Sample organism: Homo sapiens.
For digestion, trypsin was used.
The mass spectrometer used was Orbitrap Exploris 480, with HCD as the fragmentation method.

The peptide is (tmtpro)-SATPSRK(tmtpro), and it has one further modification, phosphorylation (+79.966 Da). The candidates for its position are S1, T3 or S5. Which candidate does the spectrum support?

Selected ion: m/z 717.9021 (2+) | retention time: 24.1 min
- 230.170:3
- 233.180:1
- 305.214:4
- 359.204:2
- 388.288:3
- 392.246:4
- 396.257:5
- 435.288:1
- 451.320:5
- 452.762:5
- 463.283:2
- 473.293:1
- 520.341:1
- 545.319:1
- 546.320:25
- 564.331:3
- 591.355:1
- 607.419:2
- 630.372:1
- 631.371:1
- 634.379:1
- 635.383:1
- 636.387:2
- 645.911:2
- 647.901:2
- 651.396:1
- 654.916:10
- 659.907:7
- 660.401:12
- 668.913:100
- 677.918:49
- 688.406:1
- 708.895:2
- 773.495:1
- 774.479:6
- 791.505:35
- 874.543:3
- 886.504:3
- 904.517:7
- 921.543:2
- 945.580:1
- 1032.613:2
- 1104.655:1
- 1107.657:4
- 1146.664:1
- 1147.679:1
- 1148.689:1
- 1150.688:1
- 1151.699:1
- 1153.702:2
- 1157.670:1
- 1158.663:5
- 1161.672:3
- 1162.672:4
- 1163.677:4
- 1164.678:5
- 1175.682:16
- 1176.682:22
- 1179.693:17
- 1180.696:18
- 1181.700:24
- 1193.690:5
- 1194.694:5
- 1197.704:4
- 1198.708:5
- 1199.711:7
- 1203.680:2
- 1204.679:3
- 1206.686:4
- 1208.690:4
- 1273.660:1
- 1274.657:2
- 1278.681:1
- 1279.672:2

T3 bears the modification, and the peptide is (tmtpro)-SAT(ph)PSRK(tmtpro). The site that agrees with b1 at 392.246 and b2 at 463.283 is T3 and not S1. T3 accounts for y4^2+ at 396.257 and y4 at 791.505, which S5 cannot do.

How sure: near certain, 99%
Ion assignments:
451.320,y1
607.419,y2
791.505,y4
396.257,y4^2+
392.246,b1
463.283,b2
773.495,y4-H2O
774.479,y4-NH3
874.543,y5-H3PO4
945.580,y6-H3PO4
473.293,y6-H3PO4^2+
546.320,b3-H3PO4
886.504,b6-H3PO4
435.288,a2
668.913,precursor-H3PO4^2+
708.895,precursor-H2O^2+
305.214,intact tag